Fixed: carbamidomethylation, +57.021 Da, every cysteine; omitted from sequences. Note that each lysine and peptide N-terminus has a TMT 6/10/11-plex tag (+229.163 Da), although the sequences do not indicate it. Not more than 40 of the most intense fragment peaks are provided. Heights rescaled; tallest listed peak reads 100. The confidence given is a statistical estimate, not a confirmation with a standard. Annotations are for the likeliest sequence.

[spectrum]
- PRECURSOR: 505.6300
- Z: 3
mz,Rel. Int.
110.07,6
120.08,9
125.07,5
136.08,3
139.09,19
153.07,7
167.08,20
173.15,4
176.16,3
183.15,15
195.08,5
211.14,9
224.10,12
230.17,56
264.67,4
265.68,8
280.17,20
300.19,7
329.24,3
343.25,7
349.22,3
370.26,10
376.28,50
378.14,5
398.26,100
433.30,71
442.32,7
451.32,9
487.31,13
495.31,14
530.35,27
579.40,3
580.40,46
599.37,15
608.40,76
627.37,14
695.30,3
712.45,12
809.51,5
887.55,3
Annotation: 376.28 y1+ +K; 433.30 y2+ +G; 530.35 y3+ +P; 265.68 y3++; 398.26 b2+ +PA; 495.31 b3+ +P; 608.40 b4+ +L; 599.37 y4-H3PO4+; 300.19 y4-H3PO4++; 712.45 y5-H3PO4+; 809.51 y6-H3PO4+; 887.55 b7-H3PO4+; 370.26 a2+; 580.40 a4+; 183.15 internal-PL-CO; 211.14 internal-PL; 378.14 internal-PLS[Phospho]; 230.17 tag ion
Hits: {"PAPLPLS[Phospho]PGK": "99%"}
Modifications: phosphorylation on S7
Chemical formula: C62[13C]8H118N13[15N]2O19P
Calculated monoisotopic mass: 1513.8675 Da
Error: +0.4 ppm
Organism: Homo sapiens
Order not fixed by the main ion series: P1-A2, P5-S7

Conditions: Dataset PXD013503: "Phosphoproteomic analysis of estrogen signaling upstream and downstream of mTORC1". Sample origin: Homo sapiens. The study examines how estrogen signaling in breast cancer cells acts upstream and downstream of mTORC1 by comparing phosphoproteomes of cells treated with estrogen alone or with estrogen plus the mTOR inhibitor rapamycin. The samples were TMT-labelled and pooled, and each run holds all conditions mixed. These spectra were measured on Q Exactive.